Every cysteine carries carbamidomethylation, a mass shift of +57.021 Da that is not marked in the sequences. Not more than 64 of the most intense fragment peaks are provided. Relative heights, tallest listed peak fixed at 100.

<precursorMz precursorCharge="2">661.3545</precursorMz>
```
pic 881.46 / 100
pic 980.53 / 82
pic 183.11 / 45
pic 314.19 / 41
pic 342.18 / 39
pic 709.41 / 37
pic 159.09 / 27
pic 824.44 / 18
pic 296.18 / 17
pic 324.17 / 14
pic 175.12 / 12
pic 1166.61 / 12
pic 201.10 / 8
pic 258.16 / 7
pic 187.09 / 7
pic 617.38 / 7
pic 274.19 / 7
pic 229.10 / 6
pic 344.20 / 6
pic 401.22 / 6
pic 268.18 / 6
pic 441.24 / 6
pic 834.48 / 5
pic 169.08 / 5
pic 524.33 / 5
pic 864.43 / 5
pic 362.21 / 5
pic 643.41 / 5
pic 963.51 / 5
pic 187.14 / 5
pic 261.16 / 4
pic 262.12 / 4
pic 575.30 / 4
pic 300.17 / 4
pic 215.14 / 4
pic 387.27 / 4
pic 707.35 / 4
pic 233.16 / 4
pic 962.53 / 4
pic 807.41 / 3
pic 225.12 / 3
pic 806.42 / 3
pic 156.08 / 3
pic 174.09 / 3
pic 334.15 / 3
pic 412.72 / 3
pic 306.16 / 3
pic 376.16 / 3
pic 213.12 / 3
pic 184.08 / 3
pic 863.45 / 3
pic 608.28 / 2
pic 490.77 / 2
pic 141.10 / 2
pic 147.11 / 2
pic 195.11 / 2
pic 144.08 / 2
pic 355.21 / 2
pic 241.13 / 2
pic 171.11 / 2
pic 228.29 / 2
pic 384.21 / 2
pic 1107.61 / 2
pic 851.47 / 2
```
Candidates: {"[Acetyl]-LWVGNGEHIVR": "75%"}
Marked peaks:
mz,ion
159.09,immonium W
175.12,y1
274.19,y2
314.19,a2
324.17,b2-H2O
342.18,b2
387.27,y3
412.72,y7++
490.77,y9++
524.33,y4
575.30,y10-NH3++
806.42,y7-H2O
807.41,y7-NH3
824.44,y7
863.45,y8-H2O
864.43,y8-NH3
881.46,y8
962.53,y9-H2O
963.51,y9-NH3
980.53,y9
1166.61,y10

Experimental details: Taxonomy: Bombyx mori. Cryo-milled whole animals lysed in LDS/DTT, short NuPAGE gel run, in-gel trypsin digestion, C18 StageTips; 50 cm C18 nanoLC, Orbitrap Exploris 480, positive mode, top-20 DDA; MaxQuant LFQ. The sample: material: whole animal; time: egg, freshly laid (white); stage: egg. The peptides come from proteins digested with trypsin. Mass spectrometer: Orbitrap Exploris 480. Fragmentation method: HCD.